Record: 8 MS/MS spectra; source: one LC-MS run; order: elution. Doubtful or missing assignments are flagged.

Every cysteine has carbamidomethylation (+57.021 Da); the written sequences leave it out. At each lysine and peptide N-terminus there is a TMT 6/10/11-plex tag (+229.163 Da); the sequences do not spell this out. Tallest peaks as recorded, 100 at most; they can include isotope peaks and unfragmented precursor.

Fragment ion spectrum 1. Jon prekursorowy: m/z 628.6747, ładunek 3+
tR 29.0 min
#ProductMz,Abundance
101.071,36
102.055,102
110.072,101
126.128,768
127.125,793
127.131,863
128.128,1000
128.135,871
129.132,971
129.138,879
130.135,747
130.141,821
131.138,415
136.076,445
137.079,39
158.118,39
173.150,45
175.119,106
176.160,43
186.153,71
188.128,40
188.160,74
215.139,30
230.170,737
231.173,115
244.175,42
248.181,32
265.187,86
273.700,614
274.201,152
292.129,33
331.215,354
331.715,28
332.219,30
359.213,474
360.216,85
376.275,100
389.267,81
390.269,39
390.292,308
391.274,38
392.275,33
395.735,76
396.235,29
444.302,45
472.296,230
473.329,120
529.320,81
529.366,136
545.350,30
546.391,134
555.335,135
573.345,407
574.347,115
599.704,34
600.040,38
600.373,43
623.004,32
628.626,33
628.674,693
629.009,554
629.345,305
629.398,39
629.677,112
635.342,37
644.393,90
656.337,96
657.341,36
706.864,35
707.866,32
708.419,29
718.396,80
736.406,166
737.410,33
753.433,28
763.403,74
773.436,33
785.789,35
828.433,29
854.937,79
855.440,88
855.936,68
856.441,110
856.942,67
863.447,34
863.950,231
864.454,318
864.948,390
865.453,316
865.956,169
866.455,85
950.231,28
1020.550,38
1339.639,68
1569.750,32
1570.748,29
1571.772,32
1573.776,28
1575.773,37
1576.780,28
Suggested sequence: ELTYQSE(me)EDR(me)K
Confidence: moderate, 75%
Precursor neutral mass: 1883.002 Da
Fragment matches:
376.275 → y1
546.391 → y2
273.700 → y2^2
331.215 → y3^2
395.735 → y4^2
1020.550 → y6
656.337 → y8^2
706.864 → y9^2
763.403 → y10^2
359.213 → b1
472.296 → b2
573.345 → b3
736.406 → b4
529.366 → y2-17
265.187 → y2-17^2
644.393 → y3-17
773.436 → y4-17
555.335 → b3-18
718.396 → b4-18
444.302 → a2
545.350 → a3
623.004 → prec-17^3
628.674 → prec^3
215.139 → int. LT
292.129 → int. YQ
101.071 → immonium Q
102.055 → immonium E
136.076 → immonium Y
230.170 → cleaved tag
126.128 → reporter ion
127.125 → reporter ion
127.131 → reporter ion
128.128 → reporter ion
128.135 → reporter ion
129.132 → reporter ion
129.138 → reporter ion
130.135 → reporter ion
130.141 → reporter ion
131.138 → reporter ion
137.079 → immonium Y M+1
231.173 → cleaved tag M+1
274.201 → y2^2 M+1
331.715 → y3^2 M+1
360.216 → b1 M+1
396.235 → y4^2 M+1
574.347 → b3 M+1
629.009 → prec^3 M+1
629.345 → prec^3 M+2
629.677 → prec^3 M+3
737.410 → b4 M+1

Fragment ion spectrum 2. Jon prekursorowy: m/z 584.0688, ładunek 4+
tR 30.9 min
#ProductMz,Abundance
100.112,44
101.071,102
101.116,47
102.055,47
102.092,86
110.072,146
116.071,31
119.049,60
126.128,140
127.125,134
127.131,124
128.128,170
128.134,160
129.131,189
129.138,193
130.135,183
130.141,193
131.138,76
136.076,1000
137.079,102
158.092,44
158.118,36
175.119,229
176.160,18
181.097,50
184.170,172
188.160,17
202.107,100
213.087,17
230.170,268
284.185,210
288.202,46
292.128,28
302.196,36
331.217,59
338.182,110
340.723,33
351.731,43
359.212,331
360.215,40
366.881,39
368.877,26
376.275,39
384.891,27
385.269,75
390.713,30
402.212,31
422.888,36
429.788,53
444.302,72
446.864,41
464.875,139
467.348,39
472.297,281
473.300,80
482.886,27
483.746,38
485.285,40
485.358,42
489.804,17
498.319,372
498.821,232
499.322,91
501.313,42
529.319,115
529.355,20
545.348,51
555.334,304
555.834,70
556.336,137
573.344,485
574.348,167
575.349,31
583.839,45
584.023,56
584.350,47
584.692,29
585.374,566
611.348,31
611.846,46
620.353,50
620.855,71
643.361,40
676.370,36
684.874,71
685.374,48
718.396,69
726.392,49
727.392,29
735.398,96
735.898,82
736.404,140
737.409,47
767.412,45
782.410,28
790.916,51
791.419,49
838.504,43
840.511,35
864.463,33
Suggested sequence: ELTYQTEEDHKNVLR
Confidence: moderate, 75%
Precursor neutral mass: 2332.246 Da
Fragment matches:
175.119 → y1
288.202 → y2
501.313 → y4
429.788 → y5^2
498.319 → y6^2
620.353 → y8^2
684.874 → y9^2
735.398 → y10^2
359.212 → b1
472.297 → b2
573.344 → b3
736.404 → b4
864.463 → b5
158.092 → y1-17
489.804 → y6-17^2
611.348 → y8-18^2
611.846 → y8-17^2
726.392 → y10-18^2
790.916 → y11-17^2
555.334 → b3-18
718.396 → b4-18
331.217 → a1
444.302 → a2
545.348 → a3
292.128 → int. YQ
101.071 → immonium Q
102.055 → immonium E
110.072 → immonium H
136.076 → immonium Y
230.170 → cleaved tag
126.128 → reporter ion
127.125 → reporter ion
127.131 → reporter ion
128.128 → reporter ion
128.134 → reporter ion
129.131 → reporter ion
129.138 → reporter ion
130.135 → reporter ion
130.141 → reporter ion
131.138 → reporter ion
137.079 → immonium Y M+1
360.215 → b1 M+1
473.300 → b2 M+1
498.821 → y6^2 M+1
499.322 → y6^2 M+2
556.336 → b3-18 M+1
574.348 → b3 M+1
575.349 → b3 M+2
620.855 → y8^2 M+1
685.374 → y9^2 M+1
735.898 → y10^2 M+1
737.409 → b4 M+1
791.419 → y11-17^2 M+1

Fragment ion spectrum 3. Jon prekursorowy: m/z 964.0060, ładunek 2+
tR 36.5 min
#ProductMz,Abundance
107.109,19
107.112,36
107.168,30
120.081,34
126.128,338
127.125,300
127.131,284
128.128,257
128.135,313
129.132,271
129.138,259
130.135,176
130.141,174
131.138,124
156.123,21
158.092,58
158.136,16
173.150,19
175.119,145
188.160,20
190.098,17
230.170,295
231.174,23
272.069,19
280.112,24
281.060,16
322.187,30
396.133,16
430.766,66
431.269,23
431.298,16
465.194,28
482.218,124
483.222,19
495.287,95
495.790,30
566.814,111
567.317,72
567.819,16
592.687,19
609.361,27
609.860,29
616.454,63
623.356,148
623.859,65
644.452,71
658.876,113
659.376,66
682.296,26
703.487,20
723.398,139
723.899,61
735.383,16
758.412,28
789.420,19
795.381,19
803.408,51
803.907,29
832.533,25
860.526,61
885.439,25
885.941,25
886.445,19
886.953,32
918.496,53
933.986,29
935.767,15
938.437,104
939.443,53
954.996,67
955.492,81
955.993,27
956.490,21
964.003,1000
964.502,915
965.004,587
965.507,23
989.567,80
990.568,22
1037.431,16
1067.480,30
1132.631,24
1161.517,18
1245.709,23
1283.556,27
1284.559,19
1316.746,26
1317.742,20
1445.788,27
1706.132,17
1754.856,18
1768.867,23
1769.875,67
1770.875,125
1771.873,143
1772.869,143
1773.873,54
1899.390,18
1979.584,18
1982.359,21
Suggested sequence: GKSEEE(me)LAECFR
Confidence: high, 90%
Precursor neutral mass: 1925.997 Da
Fragment matches:
175.119 → y1
322.187 → y2
482.218 → y3
682.296 → y5
795.381 → y6
938.437 → y7
1067.480 → y8
1283.556 → y10
644.452 → b2
860.526 → b4
989.567 → b5
1132.631 → b6
566.814 → b6^2
1245.709 → b7
623.356 → b7^2
1316.746 → b8
658.876 → b8^2
1445.788 → b9
723.398 → b9^2
803.408 → b10^2
158.092 → y1-17
465.194 → y3-17
616.454 → a2
703.487 → a3
832.533 → a4
954.996 → prec-18^2
964.003 → prec^2
120.081 → immonium F
230.170 → cleaved tag
126.128 → reporter ion
127.125 → reporter ion
127.131 → reporter ion
128.128 → reporter ion
128.135 → reporter ion
129.132 → reporter ion
129.138 → reporter ion
130.135 → reporter ion
130.141 → reporter ion
131.138 → reporter ion
231.174 → cleaved tag M+1
483.222 → y3 M+1
567.317 → b6^2 M+1
567.819 → b6^2 M+2
623.859 → b7^2 M+1
659.376 → b8^2 M+1
723.899 → b9^2 M+1
803.907 → b10^2 M+1
939.443 → y7 M+1
955.492 → prec-18^2 M+1
955.993 → prec-18^2 M+2
956.490 → prec-18^2 M+3
964.502 → prec^2 M+1
965.004 → prec^2 M+2
965.507 → prec^2 M+3
990.568 → b5 M+1
1284.559 → y10 M+1
1317.742 → b8 M+1

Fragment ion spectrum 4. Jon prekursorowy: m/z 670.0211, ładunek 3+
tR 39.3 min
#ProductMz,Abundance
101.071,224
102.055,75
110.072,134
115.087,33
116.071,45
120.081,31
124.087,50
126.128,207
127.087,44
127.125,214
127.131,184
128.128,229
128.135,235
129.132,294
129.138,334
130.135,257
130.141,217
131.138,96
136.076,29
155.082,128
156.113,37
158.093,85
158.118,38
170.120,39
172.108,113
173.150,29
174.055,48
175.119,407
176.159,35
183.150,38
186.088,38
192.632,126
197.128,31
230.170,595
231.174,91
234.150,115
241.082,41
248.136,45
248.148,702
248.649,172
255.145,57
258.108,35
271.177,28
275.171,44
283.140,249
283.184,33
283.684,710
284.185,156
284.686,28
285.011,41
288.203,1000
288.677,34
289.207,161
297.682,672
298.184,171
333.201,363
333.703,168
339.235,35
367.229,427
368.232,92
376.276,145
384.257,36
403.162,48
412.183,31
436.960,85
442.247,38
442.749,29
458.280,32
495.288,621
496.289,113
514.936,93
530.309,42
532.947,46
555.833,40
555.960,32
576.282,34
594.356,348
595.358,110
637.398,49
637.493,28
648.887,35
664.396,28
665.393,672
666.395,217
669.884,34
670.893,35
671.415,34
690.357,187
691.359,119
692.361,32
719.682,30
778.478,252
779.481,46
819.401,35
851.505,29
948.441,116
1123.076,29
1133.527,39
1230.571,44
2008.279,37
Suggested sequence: HQVALPGQEEPW(kyn)DIR
Confidence: high, 85%
Precursor neutral mass: 2007.041 Da
Fragment matches:
175.119 → y1
288.203 → y2
690.357 → y5
819.401 → y6
948.441 → y7
1133.527 → y9
1230.571 → y10
367.229 → b1
495.288 → b2
248.148 → b2^2
594.356 → b3
297.682 → b3^2
665.393 → b4
333.201 → b4^2
778.478 → b5
158.093 → y1-17
271.177 → y2-17
576.282 → y4-17
288.677 → b3-18^2
339.235 → a1
637.398 → a4
127.087 → int. PG-28
155.082 → int. PG
186.088 → int. GQ
258.108 → int. QE
283.140 → int. PGQ
403.162 → int. PW(kyn)D
412.183 → int. PGQE
101.071 → immonium Q
102.055 → immonium E
110.072 → immonium H
230.170 → cleaved tag
126.128 → reporter ion
127.125 → reporter ion
127.131 → reporter ion
128.128 → reporter ion
128.135 → reporter ion
129.132 → reporter ion
129.138 → reporter ion
130.135 → reporter ion
130.141 → reporter ion
131.138 → reporter ion
231.174 → cleaved tag M+1
248.649 → b2^2 M+1
289.207 → y2 M+1
298.184 → b3^2 M+1
333.703 → b4^2 M+1
368.232 → b1 M+1
496.289 → b2 M+1
595.358 → b3 M+1
666.395 → b4 M+1
691.359 → y5 M+1
692.361 → y5 M+2
779.481 → b5 M+1

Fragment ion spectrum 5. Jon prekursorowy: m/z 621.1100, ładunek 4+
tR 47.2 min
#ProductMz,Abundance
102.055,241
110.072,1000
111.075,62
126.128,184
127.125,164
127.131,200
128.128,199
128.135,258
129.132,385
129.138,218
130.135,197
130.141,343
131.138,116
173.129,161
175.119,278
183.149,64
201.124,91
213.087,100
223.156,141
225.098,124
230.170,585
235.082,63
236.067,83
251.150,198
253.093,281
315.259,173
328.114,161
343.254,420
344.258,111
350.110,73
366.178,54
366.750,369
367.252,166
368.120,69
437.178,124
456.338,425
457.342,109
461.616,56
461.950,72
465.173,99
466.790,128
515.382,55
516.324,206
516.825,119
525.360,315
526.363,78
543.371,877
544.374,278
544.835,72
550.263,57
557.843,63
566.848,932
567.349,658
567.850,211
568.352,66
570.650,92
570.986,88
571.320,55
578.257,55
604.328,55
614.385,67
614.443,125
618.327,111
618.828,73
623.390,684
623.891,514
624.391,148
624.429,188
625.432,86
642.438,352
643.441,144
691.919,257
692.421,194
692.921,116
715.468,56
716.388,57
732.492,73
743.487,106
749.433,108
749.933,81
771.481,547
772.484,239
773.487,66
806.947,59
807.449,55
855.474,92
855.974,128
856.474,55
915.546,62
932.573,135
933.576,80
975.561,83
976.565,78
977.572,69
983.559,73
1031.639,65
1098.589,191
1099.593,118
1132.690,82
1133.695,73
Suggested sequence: LLSVEPDDHLTVAESLKR as its M+1 isotope
Confidence: high, 90%
Precursor neutral mass: 2480.411 Da (M+1 peak)
Fragment matches:
175.119 → y1
732.492 → y4
366.750 → y4^2
932.573 → y6
466.790 → y6^2
1031.639 → y7
516.324 → y7^2
1132.690 → y8
566.848 → y8^2
623.390 → y9^2
691.919 → y10^2
461.616 → y10^3
749.433 → y11^2
806.947 → y12^2
855.474 → y13^2
570.650 → y13^3
343.254 → b1
456.338 → b2
543.371 → b3
642.438 → b4
771.481 → b5
983.559 → b7
1098.589 → b8
618.327 → b9^2
715.468 → y4-17
915.546 → y6-17
557.843 → y8-18^2
614.385 → y9-18^2
525.360 → b3-18
624.429 → b4-18
716.388 → b11-18^2
315.259 → a1
614.443 → a4
743.487 → a5
173.129 → int. LS-28
201.124 → int. LS
213.087 → int. PD
223.156 → int. HL-28
225.098 → int. DH-28
251.150 → int. HL
253.093 → int. DH
328.114 → int. PDD
366.178 → int. DHL
368.120 → int. DDH
465.173 → int. PDDH
578.257 → int. PDDHL
102.055 → immonium E
110.072 → immonium H
230.170 → cleaved tag
126.128 → reporter ion
127.125 → reporter ion
127.131 → reporter ion
128.128 → reporter ion
128.135 → reporter ion
129.132 → reporter ion
129.138 → reporter ion
130.135 → reporter ion
130.141 → reporter ion
131.138 → reporter ion
111.075 → immonium H M+1
344.258 → b1 M+1
367.252 → y4^2 M+1
457.342 → b2 M+1
461.950 → y10^3 M+1
516.825 → y7^2 M+1
526.363 → b3-18 M+1
544.374 → b3 M+1
567.349 → y8^2 M+1
567.850 → y8^2 M+2
568.352 → y8^2 M+3
570.986 → y13^3 M+1
571.320 → y13^3 M+2
618.828 → b9^2 M+1
623.891 → y9^2 M+1
624.391 → y9^2 M+2
625.432 → b4-18 M+1
643.441 → b4 M+1
692.421 → y10^2 M+1
692.921 → y10^2 M+2
749.933 → y11^2 M+1
772.484 → b5 M+1
773.487 → b5 M+2
807.449 → y12^2 M+1
855.974 → y13^2 M+1
856.474 → y13^2 M+2
933.576 → y6 M+1
1099.593 → b8 M+1
1133.695 → y8 M+1

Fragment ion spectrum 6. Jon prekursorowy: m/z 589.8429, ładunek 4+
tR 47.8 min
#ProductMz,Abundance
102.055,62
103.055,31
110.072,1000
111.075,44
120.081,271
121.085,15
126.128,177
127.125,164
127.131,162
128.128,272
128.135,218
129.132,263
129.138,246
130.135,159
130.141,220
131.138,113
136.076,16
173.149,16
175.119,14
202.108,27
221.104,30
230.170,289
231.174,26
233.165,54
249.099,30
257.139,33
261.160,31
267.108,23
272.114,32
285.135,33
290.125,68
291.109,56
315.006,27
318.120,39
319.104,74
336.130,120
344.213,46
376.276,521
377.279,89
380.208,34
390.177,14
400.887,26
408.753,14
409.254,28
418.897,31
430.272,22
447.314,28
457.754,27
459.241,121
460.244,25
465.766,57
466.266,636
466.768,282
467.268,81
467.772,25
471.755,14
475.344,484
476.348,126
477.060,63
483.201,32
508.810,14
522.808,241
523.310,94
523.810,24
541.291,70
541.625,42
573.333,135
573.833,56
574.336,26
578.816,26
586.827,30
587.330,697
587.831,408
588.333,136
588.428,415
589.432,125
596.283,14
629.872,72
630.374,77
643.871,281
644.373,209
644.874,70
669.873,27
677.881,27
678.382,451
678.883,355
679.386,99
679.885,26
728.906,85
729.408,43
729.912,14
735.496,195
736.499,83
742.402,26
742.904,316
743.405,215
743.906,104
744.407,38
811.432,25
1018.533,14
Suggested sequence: NDKDIELS(-h2o)EHFLVK
Confidence: moderate, 80%
Alternative assignments: NDKDIELSE(-h2o)HFLVK (very low, 10%)
The peaks do not settle the modification site.
Precursor neutral mass: 2355.342 Da
Fragment matches, assuming the first:
376.276 → y1
475.344 → y2
735.496 → y4
344.213 → b1
459.241 → b2
408.753 → b3^2
466.266 → b4^2
522.808 → b5^2
587.330 → b6^2
643.871 → b7^2
678.382 → b8^2
742.904 → b9^2
811.432 → b10^2
541.291 → b10^3
457.754 → b4-17^2
578.816 → b6-17^2
669.873 → b8-17^2
233.165 → int. FL-28
249.099 → int. EH-18
257.139 → int. HF-28
261.160 → int. FL
267.108 → int. EH
285.135 → int. HF
318.120 → int. S(-h2o)EH-18
336.130 → int. S(-h2o)EH
483.201 → int. S(-h2o)EHF
102.055 → immonium E
110.072 → immonium H
120.081 → immonium F
230.170 → cleaved tag
126.128 → reporter ion
127.125 → reporter ion
127.131 → reporter ion
128.128 → reporter ion
128.135 → reporter ion
129.132 → reporter ion
129.138 → reporter ion
130.135 → reporter ion
130.141 → reporter ion
131.138 → reporter ion
111.075 → immonium H M+1
121.085 → immonium F M+1
231.174 → cleaved tag M+1
377.279 → y1 M+1
460.244 → b2 M+1
466.768 → b4^2 M+1
467.268 → b4^2 M+2
467.772 → b4^2 M+3
476.348 → y2 M+1
523.310 → b5^2 M+1
523.810 → b5^2 M+2
541.625 → b10^3 M+1
587.831 → b6^2 M+1
588.333 → b6^2 M+2
644.373 → b7^2 M+1
644.874 → b7^2 M+2
678.883 → b8^2 M+1
679.386 → b8^2 M+2
679.885 → b8^2 M+3
736.499 → y4 M+1
743.405 → b9^2 M+1
743.906 → b9^2 M+2
744.407 → b9^2 M+3

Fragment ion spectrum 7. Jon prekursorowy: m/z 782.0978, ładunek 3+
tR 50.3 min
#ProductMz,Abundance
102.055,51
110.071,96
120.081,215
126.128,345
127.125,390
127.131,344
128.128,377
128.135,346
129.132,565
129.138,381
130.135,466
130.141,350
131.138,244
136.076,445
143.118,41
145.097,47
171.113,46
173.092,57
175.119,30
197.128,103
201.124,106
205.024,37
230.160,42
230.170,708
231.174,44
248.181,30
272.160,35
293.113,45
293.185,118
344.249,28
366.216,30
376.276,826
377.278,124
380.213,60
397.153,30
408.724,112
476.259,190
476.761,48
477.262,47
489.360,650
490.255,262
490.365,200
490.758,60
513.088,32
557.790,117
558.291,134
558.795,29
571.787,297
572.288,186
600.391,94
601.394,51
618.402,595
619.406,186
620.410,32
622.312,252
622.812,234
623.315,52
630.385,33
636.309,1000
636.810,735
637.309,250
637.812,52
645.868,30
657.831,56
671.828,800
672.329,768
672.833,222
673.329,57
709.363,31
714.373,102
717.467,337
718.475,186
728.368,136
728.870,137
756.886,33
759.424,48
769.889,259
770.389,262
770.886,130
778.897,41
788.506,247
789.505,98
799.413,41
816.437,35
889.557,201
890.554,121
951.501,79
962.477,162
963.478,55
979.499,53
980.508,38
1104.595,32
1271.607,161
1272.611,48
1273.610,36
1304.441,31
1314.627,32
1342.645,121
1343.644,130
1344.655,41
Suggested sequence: RTE(me)EGYYEAITAVELK
Confidence: moderate, 65%
Alternative assignments: RTEE(me)GYYEAITAVELK (very low, 15%); R(me)TEEGYYEAITAVELK (very low, 5%)
The peaks do not settle the modification site.
Precursor neutral mass: 2343.272 Da
Fragment matches, assuming the first:
376.276 → y1
489.360 → y2
618.402 → y3
717.467 → y4
788.506 → y5
889.557 → y6
759.424 → b4
380.213 → b4^2
816.437 → b5
408.724 → b5^2
979.499 → b6
490.255 → b6^2
571.787 → b7^2
1271.607 → b8
636.309 → b8^2
1342.645 → b9
671.828 → b9^2
728.368 → b10^2
778.897 → b11^2
600.391 → y3-18
799.413 → b5-17
962.477 → b6-17
769.889 → b11-18^2
143.118 → int. AV-28
145.097 → int. TA-28
171.113 → int. AV
173.092 → int. TA
272.160 → int. TAV
293.113 → int. YE
102.055 → immonium E
136.076 → immonium Y
230.170 → cleaved tag
126.128 → reporter ion
127.125 → reporter ion
127.131 → reporter ion
128.128 → reporter ion
128.135 → reporter ion
129.132 → reporter ion
129.138 → reporter ion
130.135 → reporter ion
130.141 → reporter ion
131.138 → reporter ion
231.174 → cleaved tag M+1
377.278 → y1 M+1
490.365 → y2 M+1
490.758 → b6^2 M+1
572.288 → b7^2 M+1
601.394 → y3-18 M+1
619.406 → y3 M+1
620.410 → y3 M+2
636.810 → b8^2 M+1
637.309 → b8^2 M+2
637.812 → b8^2 M+3
672.329 → b9^2 M+1
672.833 → b9^2 M+2
673.329 → b9^2 M+3
718.475 → y4 M+1
728.870 → b10^2 M+1
770.389 → b11-18^2 M+1
770.886 → b11-18^2 M+2
789.505 → y5 M+1
890.554 → y6 M+1
963.478 → b6-17 M+1
980.508 → b6 M+1
1272.611 → b8 M+1
1273.610 → b8 M+2
1343.644 → b9 M+1
1344.655 → b9 M+2

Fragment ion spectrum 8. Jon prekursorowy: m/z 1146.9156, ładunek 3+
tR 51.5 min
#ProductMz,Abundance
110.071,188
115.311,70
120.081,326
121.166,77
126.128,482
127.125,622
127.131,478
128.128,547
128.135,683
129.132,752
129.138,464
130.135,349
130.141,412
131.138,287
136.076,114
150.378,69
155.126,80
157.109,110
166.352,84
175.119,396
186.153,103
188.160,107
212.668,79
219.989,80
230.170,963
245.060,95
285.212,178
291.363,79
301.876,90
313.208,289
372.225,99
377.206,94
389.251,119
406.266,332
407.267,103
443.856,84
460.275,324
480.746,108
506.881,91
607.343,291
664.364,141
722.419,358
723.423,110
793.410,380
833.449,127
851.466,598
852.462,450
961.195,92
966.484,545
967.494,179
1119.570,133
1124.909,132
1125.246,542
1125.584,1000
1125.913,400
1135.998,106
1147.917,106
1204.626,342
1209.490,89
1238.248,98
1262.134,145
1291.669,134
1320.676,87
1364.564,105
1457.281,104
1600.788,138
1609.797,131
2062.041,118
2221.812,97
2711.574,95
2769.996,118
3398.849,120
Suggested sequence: M(ox)FFGEGQASLSFSHLNKDDEGLYTLR as its M+2 isotope
Confidence: high, 85%
Precursor neutral mass: 3437.725 Da (M+2 peak)
Fragment matches:
175.119 → y1
389.251 → y3
722.419 → y6
851.466 → y7
966.484 → y8
833.449 → y12^2
1262.134 → y20^2
377.206 → b1
157.109 → y1-18
372.225 → y3-17
460.275 → b2-64
607.343 → b3-64
664.364 → b4-64
793.410 → b5-64
1124.909 → prec-64^3
110.071 → immonium H
120.081 → immonium F
136.076 → immonium Y
230.170 → cleaved tag
126.128 → reporter ion
127.125 → reporter ion
127.131 → reporter ion
128.128 → reporter ion
128.135 → reporter ion
129.132 → reporter ion
129.138 → reporter ion
130.135 → reporter ion
130.141 → reporter ion
131.138 → reporter ion
723.423 → y6 M+1
852.462 → y7 M+1
967.494 → y8 M+1
1125.246 → prec-64^3 M+1
1125.584 → prec-64^3 M+2
1125.913 → prec-64^3 M+3

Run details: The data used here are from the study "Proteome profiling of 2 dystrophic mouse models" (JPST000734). Species sampled: Mus musculus. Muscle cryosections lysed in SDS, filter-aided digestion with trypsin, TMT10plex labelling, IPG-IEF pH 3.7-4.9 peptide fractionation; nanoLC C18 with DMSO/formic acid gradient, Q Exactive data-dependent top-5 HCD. Experimental condition: strain: C57BL/6 background; material: tibialis anterior muscle; health: mixed: healthy and Duchenne muscular dystrophy models; multiplexed genotypes: wild type, mdx, mdx52 (3 mice each); fraction: IEF fraction 69. The sample was digested using trypsin. Acquired on Q Exactive with HCD.